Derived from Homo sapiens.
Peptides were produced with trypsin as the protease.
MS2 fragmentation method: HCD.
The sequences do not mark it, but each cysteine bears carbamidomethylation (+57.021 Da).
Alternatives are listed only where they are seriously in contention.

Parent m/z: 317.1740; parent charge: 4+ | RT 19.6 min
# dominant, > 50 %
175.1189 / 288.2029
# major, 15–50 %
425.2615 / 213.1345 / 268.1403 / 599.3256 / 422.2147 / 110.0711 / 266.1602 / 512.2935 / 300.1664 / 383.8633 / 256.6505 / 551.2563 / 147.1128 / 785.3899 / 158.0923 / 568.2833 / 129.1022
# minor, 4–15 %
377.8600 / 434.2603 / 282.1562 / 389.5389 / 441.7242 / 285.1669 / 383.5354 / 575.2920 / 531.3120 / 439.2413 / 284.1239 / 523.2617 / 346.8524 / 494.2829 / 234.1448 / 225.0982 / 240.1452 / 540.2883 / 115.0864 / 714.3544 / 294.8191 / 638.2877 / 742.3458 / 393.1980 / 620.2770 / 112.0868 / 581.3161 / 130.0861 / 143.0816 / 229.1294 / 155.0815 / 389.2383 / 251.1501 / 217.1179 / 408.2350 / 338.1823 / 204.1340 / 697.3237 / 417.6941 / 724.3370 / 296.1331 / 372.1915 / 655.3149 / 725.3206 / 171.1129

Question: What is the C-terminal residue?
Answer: Arginine (R).

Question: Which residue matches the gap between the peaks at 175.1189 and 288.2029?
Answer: A difference of 113.0840 is observed; it matches leucine or isoleucine (L/I), residue mass 113.0841.

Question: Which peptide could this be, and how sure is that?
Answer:
- VQRPGESSHLR: very strong, 99%

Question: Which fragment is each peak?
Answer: H immonium (110.0711); R-NH3 immonium (112.0868); internal-PG (155.0815); y1-NH3 (158.0923); y1 (175.1189); y3^2 (213.1345); internal-SH (225.0982); internal-HL (251.1501); y4^2 (256.6505); internal-PGE (284.1239); internal-QR (285.1669); y2 (288.2029); y8^3 (294.8191); y5^2 (300.1664); internal-SHL (338.1823); y9^3 (346.8524); y10^3 (389.5389); y7^2 (393.1980); y3-NH3 (408.2350); y3 (425.2615); internal-QRPG (439.2413); y8^2 (441.7242); y4-H2O (494.2829); y4 (512.2935); y10-NH3^2 (575.2920); y5-H2O (581.3161); y5 (599.3256); y7 (785.3899)

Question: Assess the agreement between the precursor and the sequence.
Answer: The error is +2.6 ppm, given a calculated m/z of 317.1732.

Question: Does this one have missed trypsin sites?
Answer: Count: 0.

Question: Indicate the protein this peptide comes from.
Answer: Myotubularin-related protein 5 (SBF1, O95248), residues 490 to 500.